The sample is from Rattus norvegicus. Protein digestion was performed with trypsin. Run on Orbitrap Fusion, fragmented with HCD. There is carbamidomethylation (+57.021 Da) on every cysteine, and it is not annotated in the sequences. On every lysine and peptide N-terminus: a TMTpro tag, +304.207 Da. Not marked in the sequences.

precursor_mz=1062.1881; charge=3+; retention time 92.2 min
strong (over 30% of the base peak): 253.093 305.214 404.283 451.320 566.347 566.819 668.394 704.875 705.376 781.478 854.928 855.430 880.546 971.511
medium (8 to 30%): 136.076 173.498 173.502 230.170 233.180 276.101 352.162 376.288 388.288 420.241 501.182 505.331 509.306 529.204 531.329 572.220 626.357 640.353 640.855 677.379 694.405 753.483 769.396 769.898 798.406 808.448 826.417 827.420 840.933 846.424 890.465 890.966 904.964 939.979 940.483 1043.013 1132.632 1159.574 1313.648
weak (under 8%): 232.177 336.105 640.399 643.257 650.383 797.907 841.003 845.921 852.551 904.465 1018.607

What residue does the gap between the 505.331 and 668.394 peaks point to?
They sit 163.063 apart, and that matches tyrosine (Y) (residue mass 163.063).

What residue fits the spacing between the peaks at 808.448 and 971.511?
Spacing 163.063 -> tyrosine (Y), residue mass 163.063.

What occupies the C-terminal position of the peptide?
That is lysine (K).

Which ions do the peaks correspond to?
451.320 y1 +K, 566.347 y2 +D, 694.405 y3 +Q, 808.448 y4 +N, 971.511 y5 +Y, 1159.574 y7 +GM, 404.283 b1 +V, 505.331 b2 +T, 668.394 b3 +Y, 781.478 b4 +L, 880.546 b5 +V, 509.306 b6(2+) +H, 1132.632 b7 +D, 566.819 b7(2+), 640.353 b8(2+) +F, 704.875 b9(2+) +E, 769.396 b10(2+) +E, 797.907 b11(2+) +G, 826.417 b12(2+) +G, 854.928 b13(2+) +G, 904.465 b14(2+) +V, 939.979 b15(2+) +A, 677.379 y3-NH3, 1313.648 y9-CH4SO, 650.383 b3-H2O, 845.921 b13-H2O(2+), 376.288 a1, 640.399 a3, 753.483 a4, 852.551 a5, 253.093 internal HD, 276.101 internal AM(+15.99)G, 336.105 internal M(+15.99)GM, 352.162 internal VHD, 529.204 internal HDFE, 136.076 Y immonium, 305.214 whole tag, 640.855 b8(2+) isotope, 705.376 b9(2+) isotope, 769.898 b10(2+) isotope, 798.406 b11(2+) isotope, 846.424 b13-H2O(2+) isotope, 855.430 b13(2+) isotope, 904.964 b14(2+) isotope

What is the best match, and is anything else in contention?
VTYLVHDFEEGGGVAM(+15.99)GMYNQDK
Confidence: 0.98
Also possible: n/a